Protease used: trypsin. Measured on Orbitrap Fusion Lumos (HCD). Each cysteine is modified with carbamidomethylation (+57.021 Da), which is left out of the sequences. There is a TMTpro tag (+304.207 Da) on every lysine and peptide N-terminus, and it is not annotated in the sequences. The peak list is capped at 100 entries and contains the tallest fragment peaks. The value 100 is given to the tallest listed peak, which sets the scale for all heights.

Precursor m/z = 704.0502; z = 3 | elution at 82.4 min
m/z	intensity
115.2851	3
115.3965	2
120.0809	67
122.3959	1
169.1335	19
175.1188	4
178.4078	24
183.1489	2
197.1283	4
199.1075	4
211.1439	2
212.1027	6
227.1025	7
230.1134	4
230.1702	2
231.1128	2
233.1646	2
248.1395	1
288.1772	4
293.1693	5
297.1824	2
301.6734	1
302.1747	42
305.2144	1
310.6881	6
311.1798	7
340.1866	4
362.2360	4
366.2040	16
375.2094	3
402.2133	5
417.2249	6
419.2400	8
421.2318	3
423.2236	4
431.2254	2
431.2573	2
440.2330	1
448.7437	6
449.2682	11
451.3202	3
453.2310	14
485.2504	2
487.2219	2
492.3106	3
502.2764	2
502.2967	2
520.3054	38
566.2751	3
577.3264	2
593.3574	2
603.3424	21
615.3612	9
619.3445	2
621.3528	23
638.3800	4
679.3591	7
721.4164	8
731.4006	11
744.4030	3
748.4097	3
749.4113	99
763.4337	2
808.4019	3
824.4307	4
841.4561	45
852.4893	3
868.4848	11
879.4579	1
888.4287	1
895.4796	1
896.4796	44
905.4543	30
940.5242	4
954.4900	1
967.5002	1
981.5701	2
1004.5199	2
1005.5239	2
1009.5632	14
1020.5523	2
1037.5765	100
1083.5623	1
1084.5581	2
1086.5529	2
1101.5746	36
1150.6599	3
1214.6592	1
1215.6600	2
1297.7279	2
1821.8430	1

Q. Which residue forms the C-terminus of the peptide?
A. Arginine (R)

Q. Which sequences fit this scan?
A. GSATQFLPVPELM[+15.9949]PFR
Chance of being right: 99%
Also possible: nothing close

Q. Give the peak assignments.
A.
120.08 immonium F
169.13 int(PV-CO)
175.12 y1
183.15 int(LP-CO)
197.13 int(PV)
199.11 int(PE-CO)
211.14 int(LP)
212.10 int(TQ-H2O)
227.10 int(PE)
230.11 int(TQ)
305.21 intact tag
340.19 y5^2
362.24 b1
402.21 y3-NH3
419.24 y3
421.23 y7-CH4SO^2
423.22 int(PVPE)
431.26 b2-H2O
449.27 b2
453.23 y7^2
487.22 int(PELM[+15.9949])
492.31 a3
502.28 y4-CH4SO
502.30 b3-H2O
520.31 b3
566.28 y4
593.36 a4
603.34 b4-H2O
615.36 y5-CH4SO
621.35 b4
679.36 y5
721.42 a5
731.40 b5-H2O
744.40 y6-CH4SO
749.41 b5
808.40 y6
841.46 y7-CH4SO
868.48 a6
879.46 b6-NH3
888.43 y7-NH3
896.48 b6
905.45 y7
940.52 y8-CH4SO
981.57 a7
1004.52 y8
1005.52 y8 13C
1009.56 b7
1037.58 y9-CH4SO
1083.56 y9-H2O
1084.56 y9-NH3
1101.57 y9
1150.66 y10-CH4SO
1214.66 y10
1215.66 y10 13C
1297.73 y11-CH4SO

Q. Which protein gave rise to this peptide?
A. DNA-dependent protein kinase catalytic subunit (PRKDC, P78527), residues 3947 to 3962.